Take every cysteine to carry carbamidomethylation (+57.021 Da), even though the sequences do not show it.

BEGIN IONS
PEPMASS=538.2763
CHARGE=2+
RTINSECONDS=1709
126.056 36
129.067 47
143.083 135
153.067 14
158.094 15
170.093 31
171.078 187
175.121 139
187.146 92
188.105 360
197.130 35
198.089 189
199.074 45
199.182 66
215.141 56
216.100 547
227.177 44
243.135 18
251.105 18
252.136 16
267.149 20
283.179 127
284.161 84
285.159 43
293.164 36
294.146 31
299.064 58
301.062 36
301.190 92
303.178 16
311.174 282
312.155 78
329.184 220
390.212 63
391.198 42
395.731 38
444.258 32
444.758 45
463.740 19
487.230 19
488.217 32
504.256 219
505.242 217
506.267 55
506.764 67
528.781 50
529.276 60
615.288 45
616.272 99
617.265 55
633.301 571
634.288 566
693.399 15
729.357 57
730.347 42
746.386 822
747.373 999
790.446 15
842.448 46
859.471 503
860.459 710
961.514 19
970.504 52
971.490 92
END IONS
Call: NTLLEN(+0.98)SQR (65%); NTLLENSQ(+0.98)R (30%)
Assigned peaks, assuming the first:
y1-17 158.094
y1 175.121
internal TL-28 187.146
a2 188.105
internal TL-18 197.130
b2-18 198.089
b2-17 199.074
internal LL-28 199.182
internal TL 215.141
b2 216.100
internal LL 227.177
internal LE 243.135
a3 301.190
y2 303.178
b3-18 311.174
b3-17 312.155
b3 329.184
y3 390.212
y4-18 487.230
y4-17 488.217
y4 505.242
prec-18^2 529.276
y5-18 616.272
y5-17 617.265
y5 634.288
y6-18 729.357
y6-17 730.347
y6 747.373
y7-18 842.448
y7 860.459
y8 961.514

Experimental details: Source organism: Homo sapiens. Digestion enzyme: trypsin. The technique used to fragment the peptides was HCD.